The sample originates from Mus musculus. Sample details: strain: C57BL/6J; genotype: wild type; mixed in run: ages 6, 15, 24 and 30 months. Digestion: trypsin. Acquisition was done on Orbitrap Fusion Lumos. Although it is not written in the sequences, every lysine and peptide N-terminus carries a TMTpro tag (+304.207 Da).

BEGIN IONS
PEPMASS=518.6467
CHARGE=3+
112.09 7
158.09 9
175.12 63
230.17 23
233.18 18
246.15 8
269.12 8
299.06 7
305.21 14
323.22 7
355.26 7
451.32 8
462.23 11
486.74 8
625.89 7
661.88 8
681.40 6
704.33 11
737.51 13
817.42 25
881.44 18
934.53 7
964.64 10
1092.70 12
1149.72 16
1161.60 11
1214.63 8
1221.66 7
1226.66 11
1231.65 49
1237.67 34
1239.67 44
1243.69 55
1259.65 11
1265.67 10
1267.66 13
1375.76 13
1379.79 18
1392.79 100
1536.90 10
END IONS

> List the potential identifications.
KLNQGTER
Match probability: 0.99

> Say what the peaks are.
175.12 [y1], 817.42 [y7], 1149.72 [b5], 305.21 [intact tag], 737.51 [b1], 1092.70 [b4], 704.33 [y6], 462.23 [y4], 964.64 [b3], 158.09 [y1-NH3], 625.89 [b6^2], 112.09 [R-NH3 immonium], 681.40 [b7-H2O^2]

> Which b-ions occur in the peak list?
b1, b3, b4, b5 and b6.

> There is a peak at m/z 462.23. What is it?
m/z 462.23 is labelled y4, which refers to the last 4 residues (GTER), charge 1+.